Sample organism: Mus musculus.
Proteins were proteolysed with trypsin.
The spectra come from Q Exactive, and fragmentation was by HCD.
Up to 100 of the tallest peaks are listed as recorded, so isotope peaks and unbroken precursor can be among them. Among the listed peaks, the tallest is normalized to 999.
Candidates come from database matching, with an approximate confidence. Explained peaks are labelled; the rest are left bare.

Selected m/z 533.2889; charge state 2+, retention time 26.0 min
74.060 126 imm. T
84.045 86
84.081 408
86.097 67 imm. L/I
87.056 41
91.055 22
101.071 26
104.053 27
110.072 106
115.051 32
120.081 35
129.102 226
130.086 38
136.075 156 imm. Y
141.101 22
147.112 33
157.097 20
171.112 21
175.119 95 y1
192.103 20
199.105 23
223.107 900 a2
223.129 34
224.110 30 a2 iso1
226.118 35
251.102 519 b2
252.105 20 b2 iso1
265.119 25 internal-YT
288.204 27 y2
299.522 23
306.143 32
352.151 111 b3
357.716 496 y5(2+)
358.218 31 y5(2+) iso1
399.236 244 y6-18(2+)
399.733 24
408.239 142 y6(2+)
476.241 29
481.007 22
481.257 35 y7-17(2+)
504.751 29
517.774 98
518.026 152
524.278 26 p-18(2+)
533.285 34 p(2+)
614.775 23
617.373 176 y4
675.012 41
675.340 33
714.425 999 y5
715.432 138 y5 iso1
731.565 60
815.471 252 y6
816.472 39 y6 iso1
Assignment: SYTPSK(+114.04)IR
Chance of being right: 0.98
Mods: a diglycine remnant of ubiquitin on K6
Elemental formula: C46H76N14O15
Error: +1.7 ppm
From protein: Sorting nexin-3 (Snx3, O70492)
Residues: 153-160
Precursor neutral mass: 1064.563 Da
Residues the ladder does not order: S1-Y2, S5-K6